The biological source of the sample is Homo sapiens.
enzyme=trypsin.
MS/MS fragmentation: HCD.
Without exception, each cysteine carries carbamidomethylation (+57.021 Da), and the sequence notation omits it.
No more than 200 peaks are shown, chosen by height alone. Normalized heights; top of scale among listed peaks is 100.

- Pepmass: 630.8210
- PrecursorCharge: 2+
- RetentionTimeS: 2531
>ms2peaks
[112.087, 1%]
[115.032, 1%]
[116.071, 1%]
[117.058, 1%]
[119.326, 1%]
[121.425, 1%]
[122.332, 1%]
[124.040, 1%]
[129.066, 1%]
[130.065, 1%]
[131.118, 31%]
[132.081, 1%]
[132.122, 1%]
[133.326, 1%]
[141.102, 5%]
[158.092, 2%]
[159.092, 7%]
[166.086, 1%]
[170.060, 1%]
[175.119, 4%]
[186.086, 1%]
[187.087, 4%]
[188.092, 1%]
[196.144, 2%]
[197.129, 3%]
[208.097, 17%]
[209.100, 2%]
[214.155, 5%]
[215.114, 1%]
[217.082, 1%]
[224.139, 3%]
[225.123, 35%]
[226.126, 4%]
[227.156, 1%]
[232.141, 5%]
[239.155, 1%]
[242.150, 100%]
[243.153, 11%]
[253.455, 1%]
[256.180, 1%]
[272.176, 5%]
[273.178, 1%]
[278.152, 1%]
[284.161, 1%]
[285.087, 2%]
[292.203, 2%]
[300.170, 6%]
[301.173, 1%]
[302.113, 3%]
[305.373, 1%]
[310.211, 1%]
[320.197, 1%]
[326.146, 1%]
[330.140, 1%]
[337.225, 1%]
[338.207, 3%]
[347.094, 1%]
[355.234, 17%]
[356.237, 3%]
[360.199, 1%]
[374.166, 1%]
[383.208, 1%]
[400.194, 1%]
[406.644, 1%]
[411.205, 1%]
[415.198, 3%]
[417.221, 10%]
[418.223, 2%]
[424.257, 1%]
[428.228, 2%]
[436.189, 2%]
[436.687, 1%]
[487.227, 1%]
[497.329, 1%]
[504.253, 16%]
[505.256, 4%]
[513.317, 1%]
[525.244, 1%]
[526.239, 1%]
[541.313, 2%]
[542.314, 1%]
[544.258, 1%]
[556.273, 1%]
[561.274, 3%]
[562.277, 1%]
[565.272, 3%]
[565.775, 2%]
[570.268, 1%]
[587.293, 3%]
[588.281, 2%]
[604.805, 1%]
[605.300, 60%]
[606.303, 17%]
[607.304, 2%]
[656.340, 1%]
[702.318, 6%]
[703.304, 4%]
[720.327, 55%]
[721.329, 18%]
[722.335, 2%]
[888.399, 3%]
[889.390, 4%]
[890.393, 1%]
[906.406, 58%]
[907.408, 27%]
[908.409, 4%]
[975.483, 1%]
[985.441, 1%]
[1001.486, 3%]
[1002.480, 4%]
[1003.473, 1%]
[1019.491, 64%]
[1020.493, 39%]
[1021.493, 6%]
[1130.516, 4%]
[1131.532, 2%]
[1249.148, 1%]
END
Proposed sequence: LQLWDTSGQGR (prob. 0.99)
PTMs: none | Calculated monoisotopic mass: 1259.6258 Da | Error: +1.3 ppm | Bond coverage: 9 of 10 | Protein: Ras-related protein Rab-40B (RAB40B, Q12829) | Order not fixed by the main ion series: L1-Q2
Ion assignments: immonium R-NH3 = 112.087 | y1-NH3 = 158.092 | immonium W = 159.092 | y1 = 175.119 | int. GQ = 186.086 | a2 = 214.155 | y2-NH3 = 215.114 | int. DT = 217.082 | b2-H2O = 224.139 | b2-NH3 = 225.123 | b2-NH3 isotope = 226.126 | y2 = 232.141 | b2 = 242.150 | b2 isotope = 243.153 | int. LW-CO = 272.176 | int. LW-CO isotope = 273.178 | int. LW = 300.170 | int. LW isotope = 301.173 | int. WD = 302.113 | int. SGQG = 330.140 | b3-H2O = 337.225 | b3-NH3 = 338.207 | b3 = 355.234 | b3 isotope = 356.237 | y3 = 360.199 | int. TSGQ = 374.166 | y4-NH3 = 400.194 | int. LWD = 415.198 | y4 = 417.221 | y4 isotope = 418.223 | int. QLW = 428.228 | y5-NH3 = 487.227 | y5 = 504.253 | y5 isotope = 505.256 | a4 = 513.317 | b4 = 541.313 | b4 isotope = 542.314 | y10-H2O++ = 565.272 | y10-H2O++ isotope = 565.775 | y6-H2O = 587.293 | y6 = 605.300 | y6 isotope = 606.303 | y6 2nd isotope = 607.304 | b5 = 656.340 | y7-H2O = 702.318 | y7-NH3 = 703.304 | y7 = 720.327 | y7 isotope = 721.329 | y7 2nd isotope = 722.335 | y8-H2O = 888.399 | y8 = 906.406 | y8 isotope = 907.408 | y8 2nd isotope = 908.409 | y9-H2O = 1001.486 | y9 = 1019.491 | y9 isotope = 1020.493 | y9 2nd isotope = 1021.493 | y10-NH3 = 1130.516